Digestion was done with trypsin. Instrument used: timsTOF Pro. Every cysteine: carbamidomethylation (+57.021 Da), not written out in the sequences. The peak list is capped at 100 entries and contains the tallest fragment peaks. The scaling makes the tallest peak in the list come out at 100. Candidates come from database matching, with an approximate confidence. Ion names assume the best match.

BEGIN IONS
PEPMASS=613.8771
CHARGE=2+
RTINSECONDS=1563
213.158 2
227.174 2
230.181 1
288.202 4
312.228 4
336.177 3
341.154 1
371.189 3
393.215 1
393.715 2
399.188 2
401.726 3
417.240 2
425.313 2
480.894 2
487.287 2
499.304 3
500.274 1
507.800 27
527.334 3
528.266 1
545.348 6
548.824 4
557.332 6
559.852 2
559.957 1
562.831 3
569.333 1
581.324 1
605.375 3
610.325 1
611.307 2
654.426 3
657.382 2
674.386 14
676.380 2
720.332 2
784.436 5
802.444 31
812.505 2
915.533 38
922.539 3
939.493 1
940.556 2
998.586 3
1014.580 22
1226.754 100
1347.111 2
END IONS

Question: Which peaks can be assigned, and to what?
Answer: 213.158 (b2); 288.202 (y2); 312.228 (b3); 393.215 (y6-NH3++); 401.726 (y6++); 417.240 (y3); 425.313 (b4); 500.274 (int(EKEI)); 507.800 (y8++); 527.334 (y4-H2O); 545.348 (y4); 548.824 (y9-NH3++); 557.332 (y9++); 605.375 (parent-NH3++); 674.386 (y5); 784.436 (y6-H2O); 802.444 (y6); 915.533 (y7); 922.539 (b8-NH3); 1014.580 (y8); 1226.754 (parent)

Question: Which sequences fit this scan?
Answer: LVVLQEKEIR (99%)

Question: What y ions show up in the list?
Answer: y2, y3, y4, y5, y6, y7, y8 and y9.